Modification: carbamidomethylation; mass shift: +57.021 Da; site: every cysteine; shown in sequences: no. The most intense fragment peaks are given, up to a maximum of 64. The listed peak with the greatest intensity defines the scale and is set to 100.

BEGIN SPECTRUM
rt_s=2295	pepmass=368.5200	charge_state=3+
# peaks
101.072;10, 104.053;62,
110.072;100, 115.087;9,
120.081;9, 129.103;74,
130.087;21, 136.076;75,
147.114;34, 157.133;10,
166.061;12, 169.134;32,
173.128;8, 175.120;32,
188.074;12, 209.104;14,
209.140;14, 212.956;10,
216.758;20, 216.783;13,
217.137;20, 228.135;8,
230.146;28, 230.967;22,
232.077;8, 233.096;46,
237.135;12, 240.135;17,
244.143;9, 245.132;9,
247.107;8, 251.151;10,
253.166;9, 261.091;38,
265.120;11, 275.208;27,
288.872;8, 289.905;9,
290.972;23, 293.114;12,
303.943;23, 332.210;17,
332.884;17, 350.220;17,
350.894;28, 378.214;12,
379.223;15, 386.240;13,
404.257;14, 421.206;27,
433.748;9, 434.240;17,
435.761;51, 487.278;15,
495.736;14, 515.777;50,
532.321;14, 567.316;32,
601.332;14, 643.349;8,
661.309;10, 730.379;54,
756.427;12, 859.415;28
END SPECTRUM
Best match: IMEYYEKK, probability 0.99
Precursor error: +1.2 ppm | Share of listed intensity explained: 36% | Bond coverage: 7 of 7 | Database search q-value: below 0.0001 | Protein's organism: Mus musculus | Observed mass: 1102.538 Da
Fragment annotation: {"104.05": "imm(M)", "129.10": "y(1)-H2O", "130.09": "y(1)-NH3", "136.08": "imm(Y)", "147.11": "y(1)", "217.14": "a(2)", "245.13": "b(2)", "275.21": "y(2)", "386.24": "y(3)-H2O", "404.26": "y(3)", "421.21": "y(6)-H2O²⁺", "495.74": "y(7)²⁺", "567.32": "y(4)", "730.38": "y(5)", "859.42": "y(6)"}

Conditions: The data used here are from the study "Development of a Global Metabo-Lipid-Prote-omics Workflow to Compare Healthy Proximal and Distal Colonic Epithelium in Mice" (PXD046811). This one is from Mus musculus. Conditions of this sample: genotype: wild type; health: healthy. The enzyme used for digestion was trypsin. For these measurements the instrument was Q Exactive HF-X and fragmentation was done by HCD.